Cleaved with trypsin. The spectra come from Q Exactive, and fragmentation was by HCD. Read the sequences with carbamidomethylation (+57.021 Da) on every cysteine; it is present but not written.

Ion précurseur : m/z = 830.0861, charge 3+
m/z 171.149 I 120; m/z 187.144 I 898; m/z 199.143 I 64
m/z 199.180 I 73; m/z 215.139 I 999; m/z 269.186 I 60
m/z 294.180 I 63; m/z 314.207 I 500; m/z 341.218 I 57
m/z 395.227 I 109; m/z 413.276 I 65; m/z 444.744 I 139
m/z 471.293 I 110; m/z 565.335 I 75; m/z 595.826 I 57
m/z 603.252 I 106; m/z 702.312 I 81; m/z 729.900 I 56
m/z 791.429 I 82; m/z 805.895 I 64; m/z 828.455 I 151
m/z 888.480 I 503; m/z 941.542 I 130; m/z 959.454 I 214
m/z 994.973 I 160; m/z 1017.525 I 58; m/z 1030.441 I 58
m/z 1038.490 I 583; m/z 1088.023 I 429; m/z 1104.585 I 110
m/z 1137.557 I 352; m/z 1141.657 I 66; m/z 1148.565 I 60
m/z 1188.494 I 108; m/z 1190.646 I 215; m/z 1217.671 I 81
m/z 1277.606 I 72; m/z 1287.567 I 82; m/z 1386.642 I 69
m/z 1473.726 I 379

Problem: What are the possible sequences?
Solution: {"TLVVSAGYSHPVEMEPPEGITFK": "99%"}

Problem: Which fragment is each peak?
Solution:
294.180 → y2 +FK
395.227 → y3 +T
565.335 → y5 +GI
888.480 → y8 +PPE
444.744 → y8^2+
1017.525 → y9 +E
1148.565 → y10 +M
1277.606 → y11 +E
1473.726 → y13 +PV
805.895 → y14^2+ +H
959.454 → y17^2+ +GYS
994.973 → y18^2+ +A
1038.490 → y19^2+ +S
1088.023 → y20^2+ +V
1137.557 → y21^2+ +V
215.139 → b2 +TL
314.207 → b3 +V
413.276 → b4 +V
791.429 → b8
187.144 → a2
171.149 → int VV-CO
199.143 → int VV

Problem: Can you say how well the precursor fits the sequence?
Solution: theoretical_mz=830.0858; error=+0.4 ppm.

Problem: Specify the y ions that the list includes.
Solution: y2, y3, y5, y8, y9, y10, y11, y13, y14, y17, y18, y19, y20 and y21.

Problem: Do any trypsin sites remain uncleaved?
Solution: Zero missed sites.